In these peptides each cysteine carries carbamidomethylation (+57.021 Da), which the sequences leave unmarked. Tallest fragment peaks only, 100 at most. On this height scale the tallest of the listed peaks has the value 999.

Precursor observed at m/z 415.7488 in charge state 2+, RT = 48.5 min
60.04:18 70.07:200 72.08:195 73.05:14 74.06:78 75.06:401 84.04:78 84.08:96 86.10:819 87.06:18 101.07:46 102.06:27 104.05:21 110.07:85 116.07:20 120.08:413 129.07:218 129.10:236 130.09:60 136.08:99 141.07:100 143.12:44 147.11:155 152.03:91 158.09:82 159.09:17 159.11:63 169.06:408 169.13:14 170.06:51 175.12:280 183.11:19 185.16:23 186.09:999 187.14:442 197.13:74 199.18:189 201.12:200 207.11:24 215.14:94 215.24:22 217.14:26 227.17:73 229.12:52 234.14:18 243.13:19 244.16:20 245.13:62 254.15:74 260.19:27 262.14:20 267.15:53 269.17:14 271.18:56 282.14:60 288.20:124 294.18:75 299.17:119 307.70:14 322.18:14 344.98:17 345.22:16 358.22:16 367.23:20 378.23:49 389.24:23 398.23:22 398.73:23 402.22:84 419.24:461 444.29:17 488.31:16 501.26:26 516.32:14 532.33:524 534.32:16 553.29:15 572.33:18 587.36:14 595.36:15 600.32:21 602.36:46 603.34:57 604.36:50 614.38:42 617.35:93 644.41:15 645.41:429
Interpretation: GQLIMIR - 0.99
Calculated mass: 829.4844 Da | Precursor error: -1.6 ppm | Explained intensity: 52% | Bond coverage: 5 of 6 | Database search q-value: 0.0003 | Observed mass: 829.483 Da | Order not fixed by the main ion series: G1-Q2
Peak assignments: 84.04 -> imm Q-NH3 | 86.10 -> imm L/I | 101.07 -> imm Q | 104.05 -> imm M | 158.09 -> a2 | 169.06 -> b2-NH3 | 175.12 -> y1 | 186.09 -> b2 | 199.18 -> internal LI-CO | 217.14 -> internal IM-CO | 227.17 -> internal LI | 245.13 -> internal IM | 271.18 -> a3 | 282.14 -> b3-NH3 | 288.20 -> y2 | 299.17 -> b3 | 358.22 -> internal LIM | 402.22 -> y3-NH3 | 419.24 -> y3 | 532.33 -> y4 | 645.41 -> y5

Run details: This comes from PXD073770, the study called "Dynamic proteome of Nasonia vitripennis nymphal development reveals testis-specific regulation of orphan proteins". Organism(s): Nasonia vitripennis. The proteins had been digested by trypsin. Spectra from Q Exactive HF.